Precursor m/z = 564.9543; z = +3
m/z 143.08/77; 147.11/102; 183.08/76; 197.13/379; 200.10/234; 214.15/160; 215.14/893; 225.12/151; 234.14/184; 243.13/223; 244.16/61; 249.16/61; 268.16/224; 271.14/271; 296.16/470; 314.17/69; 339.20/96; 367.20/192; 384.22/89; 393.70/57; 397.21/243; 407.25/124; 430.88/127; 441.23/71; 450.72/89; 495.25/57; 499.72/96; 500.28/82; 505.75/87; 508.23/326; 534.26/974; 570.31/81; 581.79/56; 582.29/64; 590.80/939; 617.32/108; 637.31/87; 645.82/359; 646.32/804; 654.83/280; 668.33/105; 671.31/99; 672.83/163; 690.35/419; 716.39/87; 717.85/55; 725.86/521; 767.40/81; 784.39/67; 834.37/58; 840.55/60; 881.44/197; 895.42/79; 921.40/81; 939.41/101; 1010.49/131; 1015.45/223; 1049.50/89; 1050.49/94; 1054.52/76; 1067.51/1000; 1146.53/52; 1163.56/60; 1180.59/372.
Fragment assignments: [(147.11, "y1"), (234.14, "y2"), (397.21, "y3"), (668.33, "y5"), (767.40, "y6"), (881.44, "y7"), (441.23, "y7^2"), (1010.49, "y8"), (505.75, "y8^2"), (1067.51, "y9"), (534.26, "y9^2"), (1180.59, "y10"), (590.80, "y10^2"), (654.83, "y11^2"), (690.35, "y12^2"), (725.86, "y13^2"), (243.13, "b2"), (314.17, "b3"), (1049.50, "y9-18"), (1050.49, "y9-17"), (1163.56, "y10-17"), (581.79, "y10-18^2"), (582.29, "y10-17^2"), (645.82, "y11-18^2"), (646.32, "y11-17^2"), (225.12, "b2-18"), (296.16, "b3-18"), (367.20, "b4-18"), (495.25, "b5-18"), (215.14, "a2"), (143.08, "int. AA"), (200.10, "int. AQ"), (271.14, "int. AAQ"), (384.22, "int. LAAQ")]
Proposed peptide: ELAAQIGENVRDYSK
Est. probability: 99%
Alternatives: -
Theoretical neutral mass: 1691.8479 Da
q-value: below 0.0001
Neutral mass: 1691.841 Da
Order not shown by the fragments: E1-L2, R11-D12

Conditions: Digestion enzyme: trypsin. Spectra from Orbitrap Fusion Lumos, fragmentation method HCD.